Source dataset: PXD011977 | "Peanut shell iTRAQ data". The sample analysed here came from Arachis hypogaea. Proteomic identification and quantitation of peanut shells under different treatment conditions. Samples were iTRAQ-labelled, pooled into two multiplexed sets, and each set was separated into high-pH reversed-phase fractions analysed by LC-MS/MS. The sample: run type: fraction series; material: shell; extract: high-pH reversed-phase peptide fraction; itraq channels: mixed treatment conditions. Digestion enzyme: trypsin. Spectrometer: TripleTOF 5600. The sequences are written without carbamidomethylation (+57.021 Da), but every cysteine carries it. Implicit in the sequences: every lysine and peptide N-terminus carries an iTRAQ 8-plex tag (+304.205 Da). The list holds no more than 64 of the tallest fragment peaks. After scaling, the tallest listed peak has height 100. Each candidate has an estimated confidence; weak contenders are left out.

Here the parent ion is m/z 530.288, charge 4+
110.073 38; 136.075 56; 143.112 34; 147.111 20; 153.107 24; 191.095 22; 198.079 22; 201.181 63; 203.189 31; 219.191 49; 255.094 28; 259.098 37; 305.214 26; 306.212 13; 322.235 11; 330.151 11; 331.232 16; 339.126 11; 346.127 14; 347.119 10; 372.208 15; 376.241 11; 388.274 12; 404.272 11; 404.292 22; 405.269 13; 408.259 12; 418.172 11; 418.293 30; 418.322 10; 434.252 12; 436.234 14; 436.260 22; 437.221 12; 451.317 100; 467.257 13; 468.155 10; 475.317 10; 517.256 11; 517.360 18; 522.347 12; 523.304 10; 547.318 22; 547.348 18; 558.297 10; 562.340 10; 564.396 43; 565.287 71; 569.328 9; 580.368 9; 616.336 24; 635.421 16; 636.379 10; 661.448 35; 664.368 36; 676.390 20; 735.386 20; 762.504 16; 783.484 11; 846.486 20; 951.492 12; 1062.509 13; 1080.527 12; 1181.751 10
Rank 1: MEVATDELYTPIK
Chance of being right: 0.99
Other candidates: none found
Calculated mass: 2117.1540 Da | Explained intensity: 38% | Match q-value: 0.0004 | From protein: inorganic diphosphatase (Ahy_A02g005783, A0A445E8D9) | Location: 113-125 | Neutral mass: 2117.123 Da
Annotation: 451.317 -> y1; 565.287 -> b2; 136.075 -> imm(Y); 564.396 -> y2; 664.368 -> b3; 661.448 -> y3; 305.214 -> tag ion; 436.260 -> b1; 735.386 -> b4; 762.504 -> y4; 331.232 -> y3^2; 346.127 -> int TDE; 1062.509 -> b7-H2O; 306.212 -> tag ion 13C; 1080.527 -> b7; 408.259 -> a1; 951.492 -> b6; 636.379 -> a3